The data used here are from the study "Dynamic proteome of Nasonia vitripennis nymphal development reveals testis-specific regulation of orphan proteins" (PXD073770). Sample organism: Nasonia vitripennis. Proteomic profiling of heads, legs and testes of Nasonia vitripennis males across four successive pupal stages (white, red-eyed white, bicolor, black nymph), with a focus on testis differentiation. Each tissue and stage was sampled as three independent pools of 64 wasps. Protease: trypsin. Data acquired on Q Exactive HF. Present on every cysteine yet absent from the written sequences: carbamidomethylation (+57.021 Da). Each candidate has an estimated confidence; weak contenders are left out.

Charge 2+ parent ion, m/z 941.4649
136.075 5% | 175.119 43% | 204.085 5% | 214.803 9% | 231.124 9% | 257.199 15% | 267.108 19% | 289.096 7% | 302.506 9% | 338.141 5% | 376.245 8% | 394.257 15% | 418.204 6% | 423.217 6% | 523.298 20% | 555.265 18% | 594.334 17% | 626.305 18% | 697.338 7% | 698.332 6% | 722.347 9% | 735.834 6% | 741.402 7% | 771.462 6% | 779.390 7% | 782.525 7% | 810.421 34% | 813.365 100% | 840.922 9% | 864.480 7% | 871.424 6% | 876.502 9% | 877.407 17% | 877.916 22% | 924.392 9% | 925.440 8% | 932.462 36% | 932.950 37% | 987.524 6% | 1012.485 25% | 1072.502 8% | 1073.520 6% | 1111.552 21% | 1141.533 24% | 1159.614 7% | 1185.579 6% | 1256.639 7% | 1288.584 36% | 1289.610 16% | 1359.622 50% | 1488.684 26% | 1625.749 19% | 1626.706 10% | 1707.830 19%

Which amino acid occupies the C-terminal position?
That is arginine (R).

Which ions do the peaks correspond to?
y1: 175.119
y3: 418.204
y4: 555.265
y5: 626.305
y6: 697.338
y7: 810.421
y8: 925.440
y9: 1012.485
y10: 1141.533
y11: 1288.584
y12: 1359.622
y13: 1488.684
y14: 1625.749
y14^2+: 813.365
y15^2+: 877.407
b2: 257.199
b3: 394.257
b4: 523.298
b5: 594.334
b6: 741.402
b9: 1072.502
b10: 1185.579
b11: 1256.639
b15: 1707.830
y13-18^2+: 735.834
b3-18: 376.245
prec-18^2+: 932.462
prec-17^2+: 932.950
int HE: 267.108
y15^2+ isotope: 877.916

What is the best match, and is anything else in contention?
KKHEAFESDLAAHQDR (confidence 99%)

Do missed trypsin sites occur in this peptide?
2, on the C-terminal side of K1 and K2.

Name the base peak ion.
At m/z 813.365 the ion is y14^2+, which denotes the last 14 residues (HEAFESDLAAHQDR), charge 2+.